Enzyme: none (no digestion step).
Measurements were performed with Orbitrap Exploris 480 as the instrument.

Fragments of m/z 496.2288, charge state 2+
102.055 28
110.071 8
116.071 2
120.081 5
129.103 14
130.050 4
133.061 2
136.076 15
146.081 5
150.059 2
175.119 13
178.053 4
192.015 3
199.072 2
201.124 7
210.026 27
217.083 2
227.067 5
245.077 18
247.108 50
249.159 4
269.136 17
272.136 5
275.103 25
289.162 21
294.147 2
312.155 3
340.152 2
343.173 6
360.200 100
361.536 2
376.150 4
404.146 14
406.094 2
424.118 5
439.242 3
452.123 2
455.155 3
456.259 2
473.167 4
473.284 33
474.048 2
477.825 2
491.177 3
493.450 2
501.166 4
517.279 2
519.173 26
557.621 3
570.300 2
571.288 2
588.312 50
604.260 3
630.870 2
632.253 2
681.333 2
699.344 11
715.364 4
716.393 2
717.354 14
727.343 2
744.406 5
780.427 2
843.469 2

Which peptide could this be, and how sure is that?
[Gln->pyro-Glu]-QYEDIANR (prob. 99%)

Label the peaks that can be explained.
y3 at 360.200, a2 at 247.108, y5 at 588.312, y4 at 473.284, immonium E at 102.055, b4 at 519.173, b2 at 275.103, y2 at 289.162, int ED at 245.077, immonium Y at 136.076, y6 at 717.354, b3 at 404.146, y1 at 175.119, y6-H2O at 699.344, y3-NH3 at 343.173, int ED-H2O at 227.067, y2-NH3 at 272.136, b4-H2O at 501.166, a3 at 376.150, a5 at 604.260, a4 at 491.177, y5-NH3 at 571.288, int ED-CO at 217.083, y4-NH3 at 456.259, y5-H2O at 570.300, b5 at 632.253